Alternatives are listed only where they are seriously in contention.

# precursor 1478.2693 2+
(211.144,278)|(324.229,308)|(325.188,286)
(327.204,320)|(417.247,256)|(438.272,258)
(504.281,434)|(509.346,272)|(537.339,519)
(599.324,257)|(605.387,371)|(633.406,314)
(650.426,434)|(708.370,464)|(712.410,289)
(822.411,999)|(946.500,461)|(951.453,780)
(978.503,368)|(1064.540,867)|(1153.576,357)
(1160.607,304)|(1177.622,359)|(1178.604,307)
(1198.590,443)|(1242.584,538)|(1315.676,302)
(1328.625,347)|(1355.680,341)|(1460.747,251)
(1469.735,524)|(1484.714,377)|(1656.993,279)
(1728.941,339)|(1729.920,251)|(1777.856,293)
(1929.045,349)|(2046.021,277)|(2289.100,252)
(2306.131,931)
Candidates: {"VLNPLLPYGPALIEHC[Trioxidation]LLENGFSGNVK": "90%"}
Precursor error: +1.0 ppm; Share of listed intensity explained: 70%; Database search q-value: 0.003; Protein's organism: Homo sapiens
Explained peaks: 417.25 is y4; 504.28 is y5; 708.37 is y7; 822.41 is y8; 951.45 is y9; 1064.54 is y10; 1177.62 is y11; 1328.63 is y12; 2046.02 is y19; 2306.13 is y21; 1153.58 is y21^2; 327.20 is b3; 537.34 is b5; 650.43 is b6; 946.50 is b17^2; 1355.68 is b25^2; 1160.61 is y11-17; 2289.10 is y21-17; 633.41 is b6-17; 509.35 is a5; 1469.74 is parent-17^2; 211.14 is internal PL; 324.23 is internal PLL; 325.19 is internal LNP; 438.27 is internal LNPL; 599.32 is internal PYGPAL

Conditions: The sample was taken from Homo sapiens. Conditions of this sample: material: cells; extract: anti-Flag immunoprecipitation. Proteolytic enzyme: trypsin. Peptides were fragmented with HCD and the spectra were recorded on Q Exactive HF.